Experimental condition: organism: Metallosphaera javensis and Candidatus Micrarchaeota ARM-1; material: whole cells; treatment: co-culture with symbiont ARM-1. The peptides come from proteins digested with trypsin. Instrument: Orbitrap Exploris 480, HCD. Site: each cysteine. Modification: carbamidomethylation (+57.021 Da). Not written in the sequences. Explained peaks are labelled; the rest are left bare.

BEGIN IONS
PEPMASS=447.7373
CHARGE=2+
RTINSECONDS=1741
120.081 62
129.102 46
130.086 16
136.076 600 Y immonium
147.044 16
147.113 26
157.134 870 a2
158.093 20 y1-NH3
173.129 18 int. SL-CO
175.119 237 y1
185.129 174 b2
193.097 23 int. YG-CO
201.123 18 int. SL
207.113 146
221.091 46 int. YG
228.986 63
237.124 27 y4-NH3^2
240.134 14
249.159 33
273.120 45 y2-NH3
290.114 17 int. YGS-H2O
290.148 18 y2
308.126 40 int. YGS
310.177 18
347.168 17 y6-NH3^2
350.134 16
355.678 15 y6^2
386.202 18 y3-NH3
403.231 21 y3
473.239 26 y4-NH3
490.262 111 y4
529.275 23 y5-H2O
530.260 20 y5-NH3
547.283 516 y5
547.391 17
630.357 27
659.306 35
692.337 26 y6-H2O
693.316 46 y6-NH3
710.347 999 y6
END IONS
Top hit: AIYGSLDR, likely; else AIYGSIDR, long shot
The I/L forms fit the peaks equally well.
Measured neutral mass: 893.460 Da